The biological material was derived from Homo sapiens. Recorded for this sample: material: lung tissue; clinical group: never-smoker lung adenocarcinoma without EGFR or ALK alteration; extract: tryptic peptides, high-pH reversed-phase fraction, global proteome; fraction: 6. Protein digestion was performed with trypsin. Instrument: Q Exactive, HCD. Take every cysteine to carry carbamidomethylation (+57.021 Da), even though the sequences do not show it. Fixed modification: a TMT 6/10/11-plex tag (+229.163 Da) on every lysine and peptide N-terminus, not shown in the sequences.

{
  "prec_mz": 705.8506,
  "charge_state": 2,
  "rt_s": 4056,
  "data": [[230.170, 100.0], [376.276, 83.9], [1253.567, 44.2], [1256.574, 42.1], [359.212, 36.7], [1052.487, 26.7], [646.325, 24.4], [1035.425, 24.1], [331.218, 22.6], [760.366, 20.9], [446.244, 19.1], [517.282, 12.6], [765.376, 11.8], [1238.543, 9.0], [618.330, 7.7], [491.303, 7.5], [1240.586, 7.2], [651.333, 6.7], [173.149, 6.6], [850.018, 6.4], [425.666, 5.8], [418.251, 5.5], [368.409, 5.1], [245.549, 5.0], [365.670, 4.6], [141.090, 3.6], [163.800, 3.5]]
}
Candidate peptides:
  ESAENCDK (prob. 0.99)
Precursor mass error: +0.3 ppm | Explained intensity: 74% | Cleavages seen: 7 of 7 | Precursor neutral mass: 1409.687 Da | Stretches of unproven order: none
Ion assignments: y1 376.276; y2 491.303; y3 651.333; y4 765.376; y7 1052.487; b1 359.212; b2 446.244; b3 517.282; b4 646.325; b5 760.366; b7 1035.425; a1 331.218; a2 418.251; a4 618.330; whole tag 230.170